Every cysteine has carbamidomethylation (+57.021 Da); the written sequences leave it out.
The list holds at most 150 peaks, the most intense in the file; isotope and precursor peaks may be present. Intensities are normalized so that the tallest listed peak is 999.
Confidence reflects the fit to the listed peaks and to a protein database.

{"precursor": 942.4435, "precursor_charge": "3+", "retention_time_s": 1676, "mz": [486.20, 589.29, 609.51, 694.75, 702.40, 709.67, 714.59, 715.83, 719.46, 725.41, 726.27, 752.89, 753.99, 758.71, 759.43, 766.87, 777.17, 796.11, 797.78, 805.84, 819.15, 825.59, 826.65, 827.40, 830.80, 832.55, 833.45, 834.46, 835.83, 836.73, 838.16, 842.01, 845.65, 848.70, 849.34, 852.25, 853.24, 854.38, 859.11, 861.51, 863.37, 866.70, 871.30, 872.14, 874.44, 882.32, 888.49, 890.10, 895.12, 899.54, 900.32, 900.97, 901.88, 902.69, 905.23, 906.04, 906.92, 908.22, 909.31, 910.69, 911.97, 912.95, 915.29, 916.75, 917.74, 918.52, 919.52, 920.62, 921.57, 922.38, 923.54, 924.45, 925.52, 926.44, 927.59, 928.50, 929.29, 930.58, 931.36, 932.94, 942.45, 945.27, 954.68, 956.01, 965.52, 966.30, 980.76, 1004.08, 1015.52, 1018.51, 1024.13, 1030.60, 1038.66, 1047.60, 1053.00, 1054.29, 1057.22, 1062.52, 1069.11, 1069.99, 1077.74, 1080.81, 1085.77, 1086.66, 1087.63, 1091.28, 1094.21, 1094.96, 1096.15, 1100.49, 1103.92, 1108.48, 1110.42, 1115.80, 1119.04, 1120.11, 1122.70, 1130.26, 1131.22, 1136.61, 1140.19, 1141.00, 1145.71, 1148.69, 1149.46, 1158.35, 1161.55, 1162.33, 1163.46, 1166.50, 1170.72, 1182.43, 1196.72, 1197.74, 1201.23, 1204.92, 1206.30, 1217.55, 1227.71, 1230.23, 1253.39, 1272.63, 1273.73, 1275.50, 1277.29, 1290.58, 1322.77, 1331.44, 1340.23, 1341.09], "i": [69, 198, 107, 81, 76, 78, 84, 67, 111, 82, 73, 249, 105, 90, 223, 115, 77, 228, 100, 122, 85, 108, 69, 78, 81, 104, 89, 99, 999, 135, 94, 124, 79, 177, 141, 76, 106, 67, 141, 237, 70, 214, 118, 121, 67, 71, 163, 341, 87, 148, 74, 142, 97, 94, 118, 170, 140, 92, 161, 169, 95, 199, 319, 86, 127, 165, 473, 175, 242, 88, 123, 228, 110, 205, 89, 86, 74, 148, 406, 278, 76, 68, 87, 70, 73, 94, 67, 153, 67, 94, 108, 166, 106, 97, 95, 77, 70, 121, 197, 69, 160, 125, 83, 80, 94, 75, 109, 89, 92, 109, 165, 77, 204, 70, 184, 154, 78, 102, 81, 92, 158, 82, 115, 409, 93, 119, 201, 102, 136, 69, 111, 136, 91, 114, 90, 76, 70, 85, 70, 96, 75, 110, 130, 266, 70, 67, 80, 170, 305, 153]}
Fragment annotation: 919.52 [y8], 1148.69 [y19++], 890.10 [b15++], 1340.23 [b23++], 1275.50 [y11], 866.70 [y15++], 1161.55 [y10], 589.29 [y5], 1119.04 [b19++], 920.62 [y8 isotope], 1004.08 [y17++], 1062.52 [b18++], 719.46 [b12++], 1047.60 [y9], 819.15 [b7], 702.40 [y6], 1290.58 [b22++]
Possible peptides:
1. ESEAICEKFSQQLNNQGCLSQQVK, 98%
Modifications: only the fixed ones
Theoretical neutral mass: 2824.3120 Da
Explained intensity: 18%
Bonds covered: 12 of 23
Source protein: Alpha-2-macroglobulin (A2M, F6RI47)
Position in protein: 282-305
Species: Equus caballus
Observed mass: 2824.309 Da
Order taken from the database: E1-I5, C6-E7, K8-F9, S10-Q12, G17-C18, S20-Q22

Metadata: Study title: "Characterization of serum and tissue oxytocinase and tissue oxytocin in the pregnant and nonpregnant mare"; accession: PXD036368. Sample origin: Equus caballus. The digest was prepared with trypsin. Analysis was carried out on Orbitrap Fusion. MS2 resolution: low (0.5 m/z tolerance).